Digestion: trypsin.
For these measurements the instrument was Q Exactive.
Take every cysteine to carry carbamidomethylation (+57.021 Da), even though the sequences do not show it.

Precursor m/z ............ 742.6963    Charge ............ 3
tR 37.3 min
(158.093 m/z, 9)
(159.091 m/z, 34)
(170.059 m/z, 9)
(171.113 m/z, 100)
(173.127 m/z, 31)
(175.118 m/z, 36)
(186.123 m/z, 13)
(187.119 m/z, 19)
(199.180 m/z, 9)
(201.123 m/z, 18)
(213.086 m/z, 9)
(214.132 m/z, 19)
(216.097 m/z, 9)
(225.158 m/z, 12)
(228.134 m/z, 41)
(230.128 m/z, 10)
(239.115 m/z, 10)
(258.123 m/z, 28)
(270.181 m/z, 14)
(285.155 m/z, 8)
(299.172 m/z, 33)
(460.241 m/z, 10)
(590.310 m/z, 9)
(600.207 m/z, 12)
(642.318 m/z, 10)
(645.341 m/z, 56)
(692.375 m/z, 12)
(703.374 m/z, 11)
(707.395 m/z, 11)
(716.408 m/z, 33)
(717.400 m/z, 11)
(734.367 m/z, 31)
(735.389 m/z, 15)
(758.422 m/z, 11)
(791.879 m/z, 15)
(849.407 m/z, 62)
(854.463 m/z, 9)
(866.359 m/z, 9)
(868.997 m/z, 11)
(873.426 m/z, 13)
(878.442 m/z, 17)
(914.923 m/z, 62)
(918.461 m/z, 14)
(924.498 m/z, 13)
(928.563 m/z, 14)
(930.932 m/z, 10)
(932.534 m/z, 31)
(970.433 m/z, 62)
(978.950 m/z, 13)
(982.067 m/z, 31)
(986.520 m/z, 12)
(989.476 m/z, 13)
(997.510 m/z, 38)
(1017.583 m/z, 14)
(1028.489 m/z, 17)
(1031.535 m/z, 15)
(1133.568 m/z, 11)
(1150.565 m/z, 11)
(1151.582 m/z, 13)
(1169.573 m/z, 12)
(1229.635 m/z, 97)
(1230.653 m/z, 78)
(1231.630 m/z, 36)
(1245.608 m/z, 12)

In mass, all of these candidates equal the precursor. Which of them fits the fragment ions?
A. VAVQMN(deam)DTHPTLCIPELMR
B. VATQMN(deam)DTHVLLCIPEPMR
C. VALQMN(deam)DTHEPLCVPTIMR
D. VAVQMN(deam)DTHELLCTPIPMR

Option: A; peptide: VAVQMN(deam)DTHPTLCIPELMR.

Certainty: 0.98
Assigned peaks: 171.113 [b2], 1229.635 [y10], 914.923 [y15^2], 849.407 [y14^2], 970.433 [y16-NH3^2], 645.341 [y5], 228.134 [internal VQ], 175.118 [y1], 299.172 [internal AVQ], 734.367 [y12^2], 1028.489 [y17^2], 791.879 [y13^2], 1031.535 [y8], 270.181 [b3], 918.461 [y7], 978.950 [y16^2], 758.422 [y6], 239.115 [internal TH], 158.093 [y1-NH3]